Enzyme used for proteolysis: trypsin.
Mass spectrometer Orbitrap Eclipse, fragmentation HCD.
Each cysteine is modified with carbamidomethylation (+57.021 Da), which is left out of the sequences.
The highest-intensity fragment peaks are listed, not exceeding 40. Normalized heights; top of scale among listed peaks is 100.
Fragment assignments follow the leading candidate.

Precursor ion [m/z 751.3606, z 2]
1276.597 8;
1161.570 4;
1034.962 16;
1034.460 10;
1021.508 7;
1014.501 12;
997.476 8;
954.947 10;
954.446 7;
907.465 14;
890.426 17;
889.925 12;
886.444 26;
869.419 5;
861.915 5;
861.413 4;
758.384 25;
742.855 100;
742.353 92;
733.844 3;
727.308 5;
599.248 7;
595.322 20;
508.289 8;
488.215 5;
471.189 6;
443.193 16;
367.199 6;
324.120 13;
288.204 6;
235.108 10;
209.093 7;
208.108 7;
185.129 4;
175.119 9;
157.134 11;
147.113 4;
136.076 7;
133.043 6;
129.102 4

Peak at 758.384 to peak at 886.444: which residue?
It works out to 128.060, which fits glutamine (Q) (residue mass 128.059).

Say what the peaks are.
175.119 (y1); 288.204 (y2); 508.289 (y4); 595.322 (y5); 758.384 (y6); 886.444 (y7); 1014.501 (y8); 1161.570 (y9); 1276.597 (y10); 488.215 (b4); 869.419 (y7-NH3); 997.476 (y8-NH3); 208.108 (b2-H2O); 209.093 (b2-NH3); 324.120 (b3-NH3); 471.189 (b4-NH3); 599.248 (b5-NH3); 727.308 (b6-NH3); 742.353 (precursor-H2O++); 136.076 (imm Y); 742.855 (precursor-H2O++ iso1)

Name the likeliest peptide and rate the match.
- QPDFQQYSGYLR | 99%

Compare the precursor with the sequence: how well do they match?
Referenced to the computed m/z of 751.3571, the error is +4.6 ppm.

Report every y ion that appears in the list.
y1, y2, y4, y5, y6, y7, y8, y9 and y10.